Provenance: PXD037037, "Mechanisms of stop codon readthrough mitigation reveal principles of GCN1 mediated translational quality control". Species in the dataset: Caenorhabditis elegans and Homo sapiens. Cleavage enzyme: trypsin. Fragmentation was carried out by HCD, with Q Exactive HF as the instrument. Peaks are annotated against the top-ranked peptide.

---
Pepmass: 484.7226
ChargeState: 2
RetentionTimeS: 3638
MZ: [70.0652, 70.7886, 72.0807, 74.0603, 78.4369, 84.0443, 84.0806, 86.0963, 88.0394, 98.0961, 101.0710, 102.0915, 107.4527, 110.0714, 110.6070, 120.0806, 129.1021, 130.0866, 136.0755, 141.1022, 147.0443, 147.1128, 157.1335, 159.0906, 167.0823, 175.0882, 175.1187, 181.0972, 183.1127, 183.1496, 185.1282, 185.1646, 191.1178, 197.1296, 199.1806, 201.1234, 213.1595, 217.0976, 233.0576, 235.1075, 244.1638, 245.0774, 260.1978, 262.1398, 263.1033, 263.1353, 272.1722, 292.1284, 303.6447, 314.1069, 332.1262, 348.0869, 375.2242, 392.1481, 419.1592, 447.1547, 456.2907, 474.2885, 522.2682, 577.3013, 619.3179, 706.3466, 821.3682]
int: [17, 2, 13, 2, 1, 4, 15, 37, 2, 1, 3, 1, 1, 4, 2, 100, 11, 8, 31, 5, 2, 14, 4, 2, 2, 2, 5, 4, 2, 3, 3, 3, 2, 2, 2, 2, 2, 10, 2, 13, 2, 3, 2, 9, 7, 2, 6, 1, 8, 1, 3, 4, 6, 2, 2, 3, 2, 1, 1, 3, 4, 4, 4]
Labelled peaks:
mz,ion
147.1128,y1
262.1398,y2
375.2242,y3
474.2885,y4
577.3013,y5
706.3466,y6
821.3682,y7
263.1033,b2
392.1481,b3
129.1021,y1-H2O
130.0866,y1-NH3
235.1075,a2
185.1646,int VL-CO
213.1595,int VL
233.0576,int EC
245.0774,int DE
332.1262,int ECV
348.0869,int DEC
447.1547,int DECV
72.0807,immonium V
84.0443,immonium E-H2O
84.0806,immonium K-NH3
86.0963,immonium L/I
88.0394,immonium D
120.0806,immonium F
Proposed peptide: FDECVLDK, 0.99
Modified residues: none | Chemical formula: C42H65N9O15S | Precursor mass error: -1.5 ppm | Explained intensity: 65% | Backbone bonds with an ion: 7 of 7 | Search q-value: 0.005 | Protein match: NADH dehydrogenase [ubiquinone] 1 alpha subcomplex subunit 8 (NDUFA8, P51970) | Protein positions: 107-114 | Protein's organism: Homo sapiens | Measured neutral mass: 967.431 Da | Order taken from the database: none